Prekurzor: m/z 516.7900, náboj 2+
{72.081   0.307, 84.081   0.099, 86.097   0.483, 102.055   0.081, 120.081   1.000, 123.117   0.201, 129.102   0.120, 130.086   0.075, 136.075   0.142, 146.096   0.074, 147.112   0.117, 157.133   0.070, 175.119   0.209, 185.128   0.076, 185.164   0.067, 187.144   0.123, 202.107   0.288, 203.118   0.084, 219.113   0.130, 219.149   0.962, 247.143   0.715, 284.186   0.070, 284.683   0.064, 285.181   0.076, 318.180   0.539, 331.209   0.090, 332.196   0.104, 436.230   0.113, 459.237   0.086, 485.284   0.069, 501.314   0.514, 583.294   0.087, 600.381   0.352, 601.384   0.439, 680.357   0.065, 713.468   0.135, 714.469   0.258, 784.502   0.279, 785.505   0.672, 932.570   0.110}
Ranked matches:
1. (+26.02)-FGGGSVELLK [30%]
Peaks accounted for: 72.081 immonium V, 84.081 immonium K-17, 86.097 immonium L/I, 102.055 immonium E, 120.081 immonium F, 129.102 y_1-18, 130.086 y_1-17, 146.096 a_1, 147.112 y_1, 203.118 a_2, 601.384 y_5

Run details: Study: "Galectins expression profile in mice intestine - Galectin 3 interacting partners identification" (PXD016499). organism=Mus musculus. Sample details: strain: C57BL/6; material: jejunum enterocytes. Protease for the digest: trypsin. Fragmentation mode: HCD.